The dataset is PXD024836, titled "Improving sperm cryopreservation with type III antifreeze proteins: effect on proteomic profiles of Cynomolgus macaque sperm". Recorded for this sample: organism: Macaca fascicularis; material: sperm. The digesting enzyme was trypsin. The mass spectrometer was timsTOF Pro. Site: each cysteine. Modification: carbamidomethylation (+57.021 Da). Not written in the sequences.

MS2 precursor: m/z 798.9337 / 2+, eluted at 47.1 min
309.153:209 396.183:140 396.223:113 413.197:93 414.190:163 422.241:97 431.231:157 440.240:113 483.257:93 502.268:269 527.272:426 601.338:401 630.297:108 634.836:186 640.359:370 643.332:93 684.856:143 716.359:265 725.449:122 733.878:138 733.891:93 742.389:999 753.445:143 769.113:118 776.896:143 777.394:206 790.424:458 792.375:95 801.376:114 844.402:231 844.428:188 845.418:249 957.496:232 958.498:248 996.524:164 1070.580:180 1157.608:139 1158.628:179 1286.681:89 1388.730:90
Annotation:
* 422.241 = b4-H2O
* 431.231 = y4
* 440.240 = b4
* 502.268 = y5
* 527.272 = b5
* 601.338 = y6
* 634.836 = y12-NH3++
* 640.359 = b6
* 643.332 = y12++
* 684.856 = y13-H2O++
* 716.359 = y7
* 725.449 = a7
* 733.878 = y14-NH3++
* 742.389 = y14++
* 753.445 = b7
* 790.424 = parent-NH3++
* 844.428 = y8
* 957.496 = y9
* 958.498 = y9 iso1
* 996.524 = b9
* 1070.580 = y10
* 1157.608 = y11
Peptide call: IPTQSLLQDVAGQAR
Certainty: almost certain
Chemical formula: C68H117N21O23 | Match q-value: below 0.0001 | Measured neutral mass: 1595.853 Da | Residues whose order the peaks leave open: P2-T3, G12-R15